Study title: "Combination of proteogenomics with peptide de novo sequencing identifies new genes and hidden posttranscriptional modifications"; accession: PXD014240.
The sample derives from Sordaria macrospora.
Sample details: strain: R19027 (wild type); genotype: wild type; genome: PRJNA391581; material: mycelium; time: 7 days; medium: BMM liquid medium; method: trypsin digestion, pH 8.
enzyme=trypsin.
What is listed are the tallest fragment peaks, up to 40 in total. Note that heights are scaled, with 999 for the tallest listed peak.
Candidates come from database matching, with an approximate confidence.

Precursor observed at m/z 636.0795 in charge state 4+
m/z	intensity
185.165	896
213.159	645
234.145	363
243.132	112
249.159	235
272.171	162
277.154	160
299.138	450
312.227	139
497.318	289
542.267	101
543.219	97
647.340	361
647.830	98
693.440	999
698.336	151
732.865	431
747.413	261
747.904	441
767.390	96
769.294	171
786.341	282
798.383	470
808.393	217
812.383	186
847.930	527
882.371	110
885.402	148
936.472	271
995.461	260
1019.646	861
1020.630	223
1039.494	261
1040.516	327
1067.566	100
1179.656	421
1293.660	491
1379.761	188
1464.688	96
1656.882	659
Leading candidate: VSGPGC[Carbamidomethyl]LDVYNSLC[Carbamidomethyl]PTKPVPKPR (90%)
Mods: carbamidomethylation on C6 and carbamidomethylation on C14; Formula: C111H181N31O33S2; Monoisotopic mass: 2540.2879 Da; Error: +0.4 ppm; Explained intensity: 36%; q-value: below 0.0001; From protein: Uncharacterized protein (SMACR_04438, A0A8S9A540); Protein positions: 93-115; Taxon: Sordaria macrospora; Stretches of unproven order: V1-D8, S12-L13, P15-K17, P18-V19, P20-K21, P22-R23
Matched peaks: y4^2+ (249.159); y2 (272.171); y4 (497.318); int. PGC[Carbamidomethyl]LD (543.219); y6 (693.440); y13^2+ (747.413); b8 (786.341); b9 (885.402); y9 (1019.646); y10 (1179.656); y12 (1379.761); y14 (1656.882)